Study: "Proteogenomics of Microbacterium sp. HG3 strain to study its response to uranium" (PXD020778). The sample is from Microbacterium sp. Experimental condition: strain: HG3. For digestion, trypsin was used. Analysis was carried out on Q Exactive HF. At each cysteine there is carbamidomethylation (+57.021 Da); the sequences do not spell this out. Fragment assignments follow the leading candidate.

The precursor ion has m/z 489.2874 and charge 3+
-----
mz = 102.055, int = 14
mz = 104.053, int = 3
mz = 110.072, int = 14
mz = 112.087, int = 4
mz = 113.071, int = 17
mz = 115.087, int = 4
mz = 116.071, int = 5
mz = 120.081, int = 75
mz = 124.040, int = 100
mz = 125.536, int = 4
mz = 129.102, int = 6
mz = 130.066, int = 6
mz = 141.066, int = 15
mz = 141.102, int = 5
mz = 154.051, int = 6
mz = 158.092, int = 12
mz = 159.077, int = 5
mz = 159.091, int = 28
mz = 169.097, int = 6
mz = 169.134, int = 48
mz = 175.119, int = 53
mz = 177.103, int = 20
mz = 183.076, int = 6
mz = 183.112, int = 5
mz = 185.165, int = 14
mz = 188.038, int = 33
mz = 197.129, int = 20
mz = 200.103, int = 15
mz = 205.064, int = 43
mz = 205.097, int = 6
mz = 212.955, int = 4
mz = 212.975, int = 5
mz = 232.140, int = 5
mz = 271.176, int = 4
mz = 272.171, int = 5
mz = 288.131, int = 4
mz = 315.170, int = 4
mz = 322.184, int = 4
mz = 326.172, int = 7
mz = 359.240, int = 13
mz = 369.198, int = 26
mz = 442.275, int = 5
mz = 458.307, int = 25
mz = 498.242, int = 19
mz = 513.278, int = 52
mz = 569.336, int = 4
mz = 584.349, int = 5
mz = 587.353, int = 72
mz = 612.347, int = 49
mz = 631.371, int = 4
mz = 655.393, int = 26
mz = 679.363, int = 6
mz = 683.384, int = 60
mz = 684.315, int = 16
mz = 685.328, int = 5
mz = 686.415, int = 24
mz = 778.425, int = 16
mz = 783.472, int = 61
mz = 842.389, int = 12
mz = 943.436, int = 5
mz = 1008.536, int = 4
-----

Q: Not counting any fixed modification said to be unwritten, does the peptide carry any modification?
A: The answer is no.

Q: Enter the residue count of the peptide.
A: 13 residues.

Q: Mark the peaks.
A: 175.119: y1 +R | 359.240: y3 +AL | 458.307: y4 +V | 587.353: y5 +E | 686.415: y6 +V | 783.472: y7 +P | 513.278: b4 | 612.347: b5 +V | 683.384: b6 +A | 158.092: y1-NH3 | 271.176: y2-NH3 | 569.336: y5-H2O | 584.349: a5 | 655.393: a6 | 326.172: int. PVE | 102.055: Imm-E | 112.087: Imm-R-NH3

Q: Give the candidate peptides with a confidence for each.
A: RQVEVAPVEVALR
Confidence: 99%
Likely also present: GM(+15.99)LGFTGTWEGHR, charge 3, m/z 488.89; its peaks: 205.064: b2 | 369.198: y3 | 498.242: y4 | 842.389: y7 | 943.436: y8